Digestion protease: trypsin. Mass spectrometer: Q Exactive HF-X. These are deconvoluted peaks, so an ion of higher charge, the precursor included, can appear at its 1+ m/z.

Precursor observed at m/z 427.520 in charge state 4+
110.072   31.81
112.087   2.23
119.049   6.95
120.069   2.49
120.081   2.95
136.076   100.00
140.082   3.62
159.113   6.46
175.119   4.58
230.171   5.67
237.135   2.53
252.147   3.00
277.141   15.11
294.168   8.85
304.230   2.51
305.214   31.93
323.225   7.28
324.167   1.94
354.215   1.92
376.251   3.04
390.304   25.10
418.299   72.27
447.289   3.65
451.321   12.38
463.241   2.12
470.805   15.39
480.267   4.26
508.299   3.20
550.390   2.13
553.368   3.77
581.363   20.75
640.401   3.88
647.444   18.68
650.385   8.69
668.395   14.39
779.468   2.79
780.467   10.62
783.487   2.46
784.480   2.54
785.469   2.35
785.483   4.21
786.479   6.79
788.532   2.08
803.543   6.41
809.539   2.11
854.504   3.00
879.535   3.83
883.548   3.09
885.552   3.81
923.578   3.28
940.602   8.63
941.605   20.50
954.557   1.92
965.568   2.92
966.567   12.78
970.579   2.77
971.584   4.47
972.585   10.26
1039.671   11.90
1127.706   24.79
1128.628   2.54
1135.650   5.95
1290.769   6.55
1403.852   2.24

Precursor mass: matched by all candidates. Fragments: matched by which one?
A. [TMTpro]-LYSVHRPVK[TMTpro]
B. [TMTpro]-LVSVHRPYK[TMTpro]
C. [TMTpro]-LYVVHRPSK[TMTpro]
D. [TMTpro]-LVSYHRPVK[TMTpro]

Answer: A
Counting the matched b and y ions gives 11 for A, 2 for B, 3 for C and 8 for D.

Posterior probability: 99%
Labelled peaks:
ion	m/z
imm. H	110.072
imm. R-NH3	112.087
imm. Y	136.076
int. VH	237.135
int. HR	294.168
whole tag	305.214
int. SVH	324.167
b6(3+)	354.215
a1	390.304
b1	418.299
y1	451.321
y5(2+)	470.805
int. SVHR	480.267
y2	550.390
a2	553.368
b2	581.363
a3	640.401
y3	647.444
b3-H2O	650.385
b3	668.395
y4	803.543
y5-NH3	923.578
y5	940.602
y6	1039.671